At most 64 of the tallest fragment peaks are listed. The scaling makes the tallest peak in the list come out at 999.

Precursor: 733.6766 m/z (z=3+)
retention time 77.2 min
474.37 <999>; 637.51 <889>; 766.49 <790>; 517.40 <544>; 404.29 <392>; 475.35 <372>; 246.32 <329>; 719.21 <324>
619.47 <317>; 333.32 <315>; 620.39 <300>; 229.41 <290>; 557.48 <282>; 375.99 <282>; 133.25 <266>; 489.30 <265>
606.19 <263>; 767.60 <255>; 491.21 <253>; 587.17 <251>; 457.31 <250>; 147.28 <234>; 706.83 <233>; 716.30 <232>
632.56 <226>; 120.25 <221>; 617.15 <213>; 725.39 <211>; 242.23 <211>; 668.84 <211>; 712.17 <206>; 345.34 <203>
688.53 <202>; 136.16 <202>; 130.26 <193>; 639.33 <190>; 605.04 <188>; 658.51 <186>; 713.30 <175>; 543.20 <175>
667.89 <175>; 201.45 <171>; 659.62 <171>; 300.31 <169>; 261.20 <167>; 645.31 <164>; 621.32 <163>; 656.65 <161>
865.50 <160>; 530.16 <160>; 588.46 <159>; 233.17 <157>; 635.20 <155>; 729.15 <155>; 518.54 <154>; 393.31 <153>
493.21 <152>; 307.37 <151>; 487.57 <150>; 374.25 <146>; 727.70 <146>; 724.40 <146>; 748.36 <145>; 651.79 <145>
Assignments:
y1 +K 147.28
y2 +V 246.32
y4 +PM 474.37
y5 +Y 637.51
y6 +E 766.49
y7 +V 865.50
b3 +GC[Carbamidomethyl]D 333.32
b4 +A 404.29
b5 +L 517.40
b13++ 667.89
y1-NH3 130.26
y5-H2O 619.47
immonium Y 136.16
y4 isotope 475.35
b5 isotope 518.54
y6 isotope 767.60
Assignment: GC[Carbamidomethyl]DALN[Deamidated]SSLAC[Carbamidomethyl]LAVEYPMVK
Certainty: good, 90%
PTMs: carbamidomethylation on C2, deamidation on N6 and carbamidomethylation on C11
Error: +1.0 ppm
Share of listed intensity explained: 40%
From protein: Phosducin (Pdc, Q9QW08)
Residues: 145-164
Neutral mass: 2198.008 Da
Residues whose order the peaks leave open: G1-D3, N6-A13, P17-M18

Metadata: The study's record names Homo sapiens and Mus musculus. Experimental condition: genotype: Abca4-/-Rdh8-/- double knockout; material: retina. Enzymatic digestion was performed using trypsin. Mass spectrometer: Orbitrap Fusion Lumos. Fragmentation method: HCD. Fragment tolerance: 0.5 m/z.